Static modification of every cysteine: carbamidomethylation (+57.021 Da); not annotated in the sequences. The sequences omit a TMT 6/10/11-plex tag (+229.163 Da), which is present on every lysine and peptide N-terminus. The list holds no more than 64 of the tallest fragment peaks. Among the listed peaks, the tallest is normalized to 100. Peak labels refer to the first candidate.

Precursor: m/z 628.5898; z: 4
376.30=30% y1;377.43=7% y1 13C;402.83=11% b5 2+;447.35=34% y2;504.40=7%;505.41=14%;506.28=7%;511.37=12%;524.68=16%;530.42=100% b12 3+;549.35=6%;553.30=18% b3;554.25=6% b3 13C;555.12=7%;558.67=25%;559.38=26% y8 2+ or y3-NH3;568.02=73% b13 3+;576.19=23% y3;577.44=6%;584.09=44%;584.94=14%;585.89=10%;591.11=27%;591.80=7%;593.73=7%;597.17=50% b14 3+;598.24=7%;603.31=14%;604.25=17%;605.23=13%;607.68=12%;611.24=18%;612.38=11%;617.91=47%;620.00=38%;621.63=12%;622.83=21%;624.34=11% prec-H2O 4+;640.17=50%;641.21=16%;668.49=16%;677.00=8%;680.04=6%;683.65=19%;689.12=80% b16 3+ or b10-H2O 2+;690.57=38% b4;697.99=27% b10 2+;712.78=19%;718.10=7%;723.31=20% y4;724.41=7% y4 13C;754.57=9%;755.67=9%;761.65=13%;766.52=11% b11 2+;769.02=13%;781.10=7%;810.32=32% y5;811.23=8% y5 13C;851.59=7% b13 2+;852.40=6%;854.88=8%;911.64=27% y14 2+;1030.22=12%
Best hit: IPLHNEDAFQHGISFEAK
Probability correct: 99%
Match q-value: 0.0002; From protein: Carboxyl-terminal PDZ ligand of neuronal nitric oxide synthase protein (Nos1ap, Q9D3A8); Residues: 18-35; Species: Mus musculus

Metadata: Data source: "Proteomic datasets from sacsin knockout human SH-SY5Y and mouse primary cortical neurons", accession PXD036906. The sample is from Mus musculus. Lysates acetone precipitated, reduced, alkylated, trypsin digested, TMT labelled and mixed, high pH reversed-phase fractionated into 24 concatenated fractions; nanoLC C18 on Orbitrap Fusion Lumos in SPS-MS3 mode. The peptides result from digestion with trypsin. MS/MS fragmentation: CID. Low-resolution MS/MS; allow 0.5 m/z on fragment masses.